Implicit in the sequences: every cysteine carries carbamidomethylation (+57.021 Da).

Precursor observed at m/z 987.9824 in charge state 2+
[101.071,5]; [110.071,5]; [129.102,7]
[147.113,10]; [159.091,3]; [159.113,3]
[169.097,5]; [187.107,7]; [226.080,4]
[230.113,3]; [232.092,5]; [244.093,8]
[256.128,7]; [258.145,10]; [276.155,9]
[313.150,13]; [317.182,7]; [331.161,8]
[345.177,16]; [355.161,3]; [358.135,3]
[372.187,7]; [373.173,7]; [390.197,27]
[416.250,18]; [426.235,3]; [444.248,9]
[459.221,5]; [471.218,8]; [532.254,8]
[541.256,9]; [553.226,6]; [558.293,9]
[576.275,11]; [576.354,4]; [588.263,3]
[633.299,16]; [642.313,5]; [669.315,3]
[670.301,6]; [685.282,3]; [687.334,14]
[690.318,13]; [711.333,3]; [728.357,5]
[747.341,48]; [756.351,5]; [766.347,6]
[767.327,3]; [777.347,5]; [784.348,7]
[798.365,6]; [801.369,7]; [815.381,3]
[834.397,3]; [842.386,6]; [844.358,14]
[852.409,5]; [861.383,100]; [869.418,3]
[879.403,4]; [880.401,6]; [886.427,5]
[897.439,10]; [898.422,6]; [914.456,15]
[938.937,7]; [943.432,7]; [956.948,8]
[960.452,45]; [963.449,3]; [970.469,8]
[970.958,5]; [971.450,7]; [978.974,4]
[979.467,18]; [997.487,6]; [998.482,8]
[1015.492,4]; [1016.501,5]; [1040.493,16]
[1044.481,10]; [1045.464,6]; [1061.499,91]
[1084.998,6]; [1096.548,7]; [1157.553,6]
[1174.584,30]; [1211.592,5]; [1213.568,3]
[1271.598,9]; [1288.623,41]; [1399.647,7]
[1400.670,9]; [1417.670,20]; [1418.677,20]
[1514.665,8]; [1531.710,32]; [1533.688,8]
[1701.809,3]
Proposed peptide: VSSGLNENLTVNGGGWNEK (prob. 99%)
Modified residues: none
Formula: C83H131N25O31
Error: +3.0 ppm
Explained intensity: 78%
Residues the ladder does not order: V1-S2
Fragment assignments: y1-H2O (129.102); y1 (147.113); immonium W (159.091); a2 (159.113); b2-H2O (169.097); b2 (187.107); int(NE-H2O) (226.080); int(SSG) (232.092); int(NE) (244.093); b3-H2O (256.128); y2-H2O (258.145); y2 (276.155); b4-H2O (313.150); b4 (331.161); int(SSGL) (345.177); int(NEN) (358.135); y3-H2O (372.187); y3-NH3 (373.173); y3 (390.197); a5 (416.250); b5-H2O (426.235); b5 (444.248); int(LNEN) (471.218); b6-NH3 (541.256); b6 (558.293); y4 (576.275); y5 (633.299); b7-H2O (669.315); b7-NH3 (670.301); b7 (687.334); y6 (690.318); y7 (747.341); b8-NH3 (784.348); b8 (801.369); y8-NH3 (844.358); y8 (861.383); b9-NH3 (897.439); b9 (914.456); y9-NH3 (943.432); y9 (960.452); parent-H2O++ (978.974); parent-NH3++ (979.467); b10-H2O (997.487); b10-NH3 (998.482); y10-NH3 (1044.481); y10 (1061.499); y11-NH3 (1157.553); y11 (1174.584); b12-NH3 (1211.592); y12-NH3 (1271.598); y12 (1288.623); y13-H2O (1399.647); y13 (1417.670); y13 M+1 (1418.677); y14 (1531.710); y16 (1701.809)

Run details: Source species: Homo sapiens. Sample details: extract: whole proteome; method: triplex SILAC (light/medium/heavy), basic reversed-phase fractionation, Q Exactive; silac mix: light DMSO, medium lenalidomide 1 uM, heavy lenalidomide 10 uM; fraction: 02. MS/MS fragmentation: HCD.